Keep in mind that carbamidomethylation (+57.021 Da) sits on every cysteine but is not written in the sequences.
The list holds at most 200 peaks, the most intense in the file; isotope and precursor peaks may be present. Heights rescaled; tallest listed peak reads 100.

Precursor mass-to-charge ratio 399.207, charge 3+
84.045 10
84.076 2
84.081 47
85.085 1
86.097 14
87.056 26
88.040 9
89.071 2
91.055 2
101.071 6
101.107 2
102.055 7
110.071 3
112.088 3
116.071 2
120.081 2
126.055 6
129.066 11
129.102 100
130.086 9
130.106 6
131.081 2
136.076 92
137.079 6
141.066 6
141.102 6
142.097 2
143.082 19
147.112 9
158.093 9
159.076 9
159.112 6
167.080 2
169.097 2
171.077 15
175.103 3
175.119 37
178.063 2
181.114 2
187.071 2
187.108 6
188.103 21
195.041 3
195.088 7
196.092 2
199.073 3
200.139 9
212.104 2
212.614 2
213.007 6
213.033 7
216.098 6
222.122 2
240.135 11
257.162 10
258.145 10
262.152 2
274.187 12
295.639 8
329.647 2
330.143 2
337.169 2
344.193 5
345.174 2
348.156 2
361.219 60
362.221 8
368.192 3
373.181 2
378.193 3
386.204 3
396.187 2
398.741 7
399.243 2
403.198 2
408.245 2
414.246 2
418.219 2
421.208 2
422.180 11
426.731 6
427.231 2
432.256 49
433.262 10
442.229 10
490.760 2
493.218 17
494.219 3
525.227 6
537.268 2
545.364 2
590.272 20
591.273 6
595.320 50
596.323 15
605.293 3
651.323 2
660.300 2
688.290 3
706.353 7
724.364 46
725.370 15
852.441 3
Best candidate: NTGAKEYASVR
Posterior probability: 99%
Mods: none
Bond coverage: 8 of 10
Protein match: Uncharacterized protein (DPMN_108715, A0A9D4K9F4)
Location: 838-848
Species: Dreissena polymorpha
Precursor neutral mass: 1194.599 Da
Order not shown by the fragments: N1-T2, G3-A4
Fragment ions: 84.045 = E-H2O immonium, 84.081 = K-NH3 immonium, 85.085 = K-NH3 immonium M+1, 87.056 = a1, 101.071 = int. GA-CO, 101.107 = K immonium, 102.055 = E immonium, 112.088 = R-NH3 immonium, 129.066 = int. GA, 131.081 = int. TG-CO, 136.076 = Y immonium, 137.079 = Y immonium M+1, 141.066 = int. TG-H2O, 158.093 = y1-NH3, 159.076 = int. TG, 159.112 = int. SV-CO, 169.097 = int. SV-H2O, 175.119 = y1, 181.114 = y3²⁺, 187.108 = int. SV, 188.103 = a2, 199.073 = b2-NH3, 200.139 = int. AK, 216.098 = b2, 240.135 = int. KE-H2O, 257.162 = y2-NH3, 258.145 = int. KE, 274.187 = y2, 344.193 = y3-NH3, 361.219 = y3, 362.221 = y3 M+1, 386.204 = int. GAKE, 403.198 = int. KEY-H2O, 414.246 = y4-H2O, 418.219 = y7-NH3²⁺, 421.208 = int. KEY, 426.731 = y7²⁺, 427.231 = y7²⁺ M+1, 432.256 = y4, 433.262 = y4 M+1, 490.760 = y9²⁺, 595.320 = y5, 596.323 = y5 M+1, 706.353 = y6-H2O, 724.364 = y6, 725.370 = y6 M+1

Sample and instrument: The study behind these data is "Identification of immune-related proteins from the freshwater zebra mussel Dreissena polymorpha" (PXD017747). The biological material was derived from Dreissena polymorpha. Digestion of the proteins employed trypsin. The data come from Q Exactive HF.